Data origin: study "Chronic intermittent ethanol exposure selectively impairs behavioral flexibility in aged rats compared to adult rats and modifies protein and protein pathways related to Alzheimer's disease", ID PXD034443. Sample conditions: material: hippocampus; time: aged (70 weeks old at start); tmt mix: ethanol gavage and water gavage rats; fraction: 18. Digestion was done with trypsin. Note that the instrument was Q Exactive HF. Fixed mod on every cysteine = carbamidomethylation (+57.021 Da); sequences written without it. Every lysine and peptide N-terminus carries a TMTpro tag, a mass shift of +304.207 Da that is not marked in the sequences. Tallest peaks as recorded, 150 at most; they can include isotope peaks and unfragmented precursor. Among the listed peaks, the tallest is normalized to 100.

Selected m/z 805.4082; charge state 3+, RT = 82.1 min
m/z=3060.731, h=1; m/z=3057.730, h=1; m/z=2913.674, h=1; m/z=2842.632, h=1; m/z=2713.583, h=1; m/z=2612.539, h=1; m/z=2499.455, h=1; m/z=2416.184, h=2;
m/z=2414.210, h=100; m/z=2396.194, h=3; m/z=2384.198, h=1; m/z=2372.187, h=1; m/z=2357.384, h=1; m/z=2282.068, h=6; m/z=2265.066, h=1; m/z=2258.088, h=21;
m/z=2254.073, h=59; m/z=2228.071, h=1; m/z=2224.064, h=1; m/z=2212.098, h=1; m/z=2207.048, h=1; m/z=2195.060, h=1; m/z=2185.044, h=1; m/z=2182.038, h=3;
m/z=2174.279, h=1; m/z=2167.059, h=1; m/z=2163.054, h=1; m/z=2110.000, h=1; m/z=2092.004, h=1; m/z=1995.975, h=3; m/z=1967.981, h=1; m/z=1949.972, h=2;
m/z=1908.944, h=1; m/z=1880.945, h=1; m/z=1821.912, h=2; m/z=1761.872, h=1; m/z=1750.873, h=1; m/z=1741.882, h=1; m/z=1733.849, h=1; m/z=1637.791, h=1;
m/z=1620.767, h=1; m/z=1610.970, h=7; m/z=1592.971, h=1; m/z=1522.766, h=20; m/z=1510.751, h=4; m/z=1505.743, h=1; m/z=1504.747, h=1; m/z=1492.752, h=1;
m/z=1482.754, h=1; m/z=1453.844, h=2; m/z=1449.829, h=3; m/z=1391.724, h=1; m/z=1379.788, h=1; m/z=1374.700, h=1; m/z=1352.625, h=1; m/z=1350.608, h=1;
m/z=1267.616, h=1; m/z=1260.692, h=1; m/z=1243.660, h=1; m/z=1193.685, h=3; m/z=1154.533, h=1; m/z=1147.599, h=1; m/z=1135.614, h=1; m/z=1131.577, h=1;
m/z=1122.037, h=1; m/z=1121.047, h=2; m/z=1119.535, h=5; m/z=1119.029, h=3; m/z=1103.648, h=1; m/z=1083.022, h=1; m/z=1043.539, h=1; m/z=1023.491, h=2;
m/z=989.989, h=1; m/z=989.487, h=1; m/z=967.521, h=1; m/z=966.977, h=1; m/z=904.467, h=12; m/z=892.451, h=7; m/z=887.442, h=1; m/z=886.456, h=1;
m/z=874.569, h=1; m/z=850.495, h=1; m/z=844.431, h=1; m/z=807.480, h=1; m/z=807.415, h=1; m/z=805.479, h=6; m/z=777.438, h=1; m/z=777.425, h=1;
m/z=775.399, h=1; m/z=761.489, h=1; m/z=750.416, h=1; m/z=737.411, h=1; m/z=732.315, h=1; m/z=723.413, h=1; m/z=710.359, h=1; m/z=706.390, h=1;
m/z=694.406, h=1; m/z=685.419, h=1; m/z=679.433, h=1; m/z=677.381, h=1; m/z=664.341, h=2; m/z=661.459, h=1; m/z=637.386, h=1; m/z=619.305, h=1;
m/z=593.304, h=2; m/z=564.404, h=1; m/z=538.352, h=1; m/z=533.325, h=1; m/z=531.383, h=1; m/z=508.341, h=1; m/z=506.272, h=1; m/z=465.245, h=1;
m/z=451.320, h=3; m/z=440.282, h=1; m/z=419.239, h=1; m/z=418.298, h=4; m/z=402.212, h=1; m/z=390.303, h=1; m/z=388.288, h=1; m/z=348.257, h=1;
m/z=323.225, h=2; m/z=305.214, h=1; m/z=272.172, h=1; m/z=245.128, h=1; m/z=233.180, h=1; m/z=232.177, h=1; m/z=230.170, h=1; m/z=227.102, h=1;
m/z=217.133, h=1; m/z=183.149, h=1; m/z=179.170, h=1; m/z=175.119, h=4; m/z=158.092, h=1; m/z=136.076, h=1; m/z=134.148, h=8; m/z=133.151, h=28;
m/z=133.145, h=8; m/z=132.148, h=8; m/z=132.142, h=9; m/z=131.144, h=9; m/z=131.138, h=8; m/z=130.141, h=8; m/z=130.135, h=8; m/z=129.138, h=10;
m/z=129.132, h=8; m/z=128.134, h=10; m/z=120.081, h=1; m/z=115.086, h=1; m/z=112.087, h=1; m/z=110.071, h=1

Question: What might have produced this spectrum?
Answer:
1. CQALDMMISRPPGFSPFR | firm, 99%

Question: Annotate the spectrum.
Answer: 175.119 [y1]; 419.239 [y3]; 506.272 [y4]; 710.359 [y6]; 807.415 [y7]; 904.467 [y8]; 1147.599 [y10]; 1260.692 [y11]; 1391.724 [y12]; 1522.766 [y13]; 1637.791 [y14]; 1750.873 [y15]; 1821.912 [y16]; 1949.972 [y17]; 465.245 [b1]; 593.304 [b2]; 664.341 [b3]; 777.425 [b4]; 892.451 [b5]; 1023.491 [b6]; 1154.533 [b7]; 1267.616 [b8]; 1510.751 [b10]; 1761.872 [b13]; 1908.944 [b14]; 1995.975 [b15]; 158.092 [y1-NH3]; 402.212 [y3-NH3]; 245.128 [y4-NH3^2]; 886.456 [y8-H2O]; 887.442 [y8-NH3]; 1043.539 [y9-NH3]; 1243.660 [y11-NH3]; 1374.700 [y12-NH3]; 1504.747 [y13-H2O]; 1505.743 [y13-NH3]; 1620.767 [y14-NH3]; 1733.849 [y15-NH3]; 966.977 [y17-NH3^2]; 1492.752 [b10-H2O]; 989.487 [b15-H2O^2]; 1482.754 [a10]; 1880.945 [a14]; 1967.981 [a15]; 2414.210 [precursor]; 112.087 [R-NH3 immonium]; 120.081 [F immonium]; 305.214 [intact tag]; 128.134 [reporter ion]; 129.132 [reporter ion]; 129.138 [reporter ion]; 130.135 [reporter ion]; 130.141 [reporter ion]; 131.138 [reporter ion]; 131.144 [reporter ion]; 132.142 [reporter ion]; 132.148 [reporter ion]; 133.145 [reporter ion]; 133.151 [reporter ion]; 134.148 [reporter ion]; 989.989 [b15-H2O^2+i]

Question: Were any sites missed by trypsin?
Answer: It has none.